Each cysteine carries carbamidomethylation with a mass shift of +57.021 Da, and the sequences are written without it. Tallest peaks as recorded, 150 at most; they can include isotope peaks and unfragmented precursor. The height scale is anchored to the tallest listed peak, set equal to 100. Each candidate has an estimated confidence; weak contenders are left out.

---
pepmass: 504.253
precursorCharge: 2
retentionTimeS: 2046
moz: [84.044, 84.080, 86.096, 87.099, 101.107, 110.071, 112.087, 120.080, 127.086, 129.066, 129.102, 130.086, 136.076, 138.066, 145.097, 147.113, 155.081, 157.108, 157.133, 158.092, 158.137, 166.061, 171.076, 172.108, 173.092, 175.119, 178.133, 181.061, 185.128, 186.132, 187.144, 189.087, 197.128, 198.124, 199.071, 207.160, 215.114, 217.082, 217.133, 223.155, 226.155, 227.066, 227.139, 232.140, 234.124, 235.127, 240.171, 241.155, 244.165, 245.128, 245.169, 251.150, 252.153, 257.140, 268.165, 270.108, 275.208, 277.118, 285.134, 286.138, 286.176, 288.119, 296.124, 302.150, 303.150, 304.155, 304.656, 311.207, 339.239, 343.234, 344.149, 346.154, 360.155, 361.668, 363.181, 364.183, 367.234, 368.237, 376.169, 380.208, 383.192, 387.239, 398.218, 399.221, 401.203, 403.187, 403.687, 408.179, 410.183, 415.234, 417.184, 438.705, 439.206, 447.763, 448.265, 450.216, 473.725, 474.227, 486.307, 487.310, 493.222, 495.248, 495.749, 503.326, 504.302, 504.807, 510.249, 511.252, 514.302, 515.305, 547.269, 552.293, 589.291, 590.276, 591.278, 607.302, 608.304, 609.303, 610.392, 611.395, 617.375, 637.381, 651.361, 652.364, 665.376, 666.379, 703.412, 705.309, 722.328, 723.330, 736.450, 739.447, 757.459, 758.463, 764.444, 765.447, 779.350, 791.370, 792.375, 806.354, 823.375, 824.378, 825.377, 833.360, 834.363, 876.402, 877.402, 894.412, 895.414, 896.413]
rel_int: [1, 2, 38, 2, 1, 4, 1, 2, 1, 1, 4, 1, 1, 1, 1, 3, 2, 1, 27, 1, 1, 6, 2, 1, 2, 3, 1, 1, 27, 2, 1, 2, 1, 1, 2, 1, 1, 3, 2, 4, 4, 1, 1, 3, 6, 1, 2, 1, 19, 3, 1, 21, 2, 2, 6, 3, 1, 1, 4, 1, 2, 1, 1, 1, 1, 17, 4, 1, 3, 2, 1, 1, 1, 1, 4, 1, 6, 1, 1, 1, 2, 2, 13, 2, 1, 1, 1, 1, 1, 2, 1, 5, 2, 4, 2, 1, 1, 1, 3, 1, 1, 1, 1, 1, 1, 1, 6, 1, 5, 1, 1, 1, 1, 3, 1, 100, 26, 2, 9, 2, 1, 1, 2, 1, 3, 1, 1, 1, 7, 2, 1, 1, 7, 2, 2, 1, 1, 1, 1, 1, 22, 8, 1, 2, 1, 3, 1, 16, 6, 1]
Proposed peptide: IATDPFMGR (near certain, 99%)
Mods: none; Theoretical neutral mass: 1006.4906 Da; Share of listed intensity explained: 67%; Bonds covered: 8 of 8; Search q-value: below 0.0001; From protein: Elongation factor G (fusA, A0A0S3UJJ2); Position in protein: 319-327; Observed mass: 1006.491 Da; Order taken from the database: none
Labelled peaks:
86.096,imm. L/I
87.099,imm. L/I iso1
112.087,imm. R-NH3
120.080,imm. F
145.097,int AT-CO
155.081,int AT-H2O
157.108,y1-H2O+
157.133,a2+
158.092,y1-NH3+
158.137,a2+ iso1
173.092,int AT
175.119,y1+
185.128,b2+
186.132,b2+ iso1
189.087,int TD-CO
199.071,int TD-H2O
215.114,y2-NH3+
217.082,int TD
217.133,int PF-CO
232.140,y2+
245.128,int PF
268.165,b3-H2O+
270.108,int ATD-H2O
286.176,b3+
288.119,int ATD
304.155,y5++
304.656,y5++ iso1
346.154,y3-NH3+
360.155,int DPF
361.668,y6++
363.181,y3+
364.183,y3+ iso1
376.169,int PFM
383.192,b4-H2O+
401.203,b4+
403.187,y7-H2O++
403.687,y7-H2O++ iso1
438.705,y8-H2O++
439.206,y8-H2O++ iso1
493.222,y4-NH3+
495.248,p-H2O++
495.749,p-H2O++ iso1
510.249,y4+
511.252,y4+ iso1
590.276,y5-NH3+
591.278,y5-NH3+ iso1
607.302,y5+
608.304,y5+ iso1
609.303,y5+ iso2
705.309,y6-NH3+
722.328,y6+
723.330,y6+ iso1
806.354,y7-NH3+
823.375,y7+
824.378,y7+ iso1
825.377,y7+ iso2
876.402,y8-H2O+
877.402,y8-H2O+ iso1
894.412,y8+
895.414,y8+ iso1
896.413,y8+ iso2
Likely co-fragmented peptide: LHFPGIVPK/2 at m/z 504.30, with y1+ 147.113, y2+ 244.165, b2+ 251.150, y3+ 343.234, b3+ 398.218, b5+ 552.293, y6+ 610.392, b6+ 665.376, y7+ 757.459, b7+ 764.444

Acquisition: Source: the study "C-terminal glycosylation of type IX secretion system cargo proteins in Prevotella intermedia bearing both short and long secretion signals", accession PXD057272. Sample species: Prevotella intermedia ATCC 25611 = DSM 20706. Conditions of this sample: strain: ATCC 25611; medium: brain-heart infusion and tryptic soy broth with hemin, vitamin K and cysteine; time: 24 h growth. Proteins were subjected to digestion with trypsin. The mass spectrometer used for acquisition was Orbitrap Fusion Lumos.